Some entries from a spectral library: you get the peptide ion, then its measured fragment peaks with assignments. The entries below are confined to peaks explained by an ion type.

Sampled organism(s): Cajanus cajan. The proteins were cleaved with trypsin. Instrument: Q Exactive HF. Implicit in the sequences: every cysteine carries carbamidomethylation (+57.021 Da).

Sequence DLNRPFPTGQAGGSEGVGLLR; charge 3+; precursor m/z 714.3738
```text
143.118 15 "internal GL-CO"
171.113 14 "internal GL"
175.119 23 "y1"
186.087 10 "internal GQ"
199.107 7 "internal PT"
201.123 24 "a2"
202.082 4 "internal GGS"
229.118 9 "b2"
288.203 8 "y2"
384.187 9 "internal PTGQ"
458.308 28 "y4"
499.262 26 "b4"
557.376 5 "y5"
614.398 58 "y6"
743.382 58 "b6"
743.444 14 "y7"
830.476 22 "y8"
887.493 35 "y9"
913.487 8 "a8"
926.502 9 "y10-H2O"
941.481 12 "b8"
944.515 100 "y10"
998.500 19 "b9"
1015.551 48 "y11"
1098.570 14 "a10"
1126.567 17 "b10"
1200.624 9 "y13"
```
Est. probability: 99%

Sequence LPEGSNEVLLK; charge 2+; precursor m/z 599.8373
```text
130.086 42 "y1-NH3"
147.113 55 "y1"
183.149 28 "a2"
199.108 46 "internal PE-CO"
211.144 19 "b2"
227.103 45 "internal PE"
260.197 38 "y2"
284.124 21 "internal PEG"
373.281 21 "y3"
472.350 12 "y4"
534.291 13 "y10-H2O++"
543.296 85 "y10++"
614.244 22 "internal PEGSNE"
802.468 11 "y7"
826.394 29 "b8"
859.488 93 "y8"
970.518 20 "y9-H2O"
988.530 100 "y9"
1085.585 26 "y10"
```
Est. probability: 99%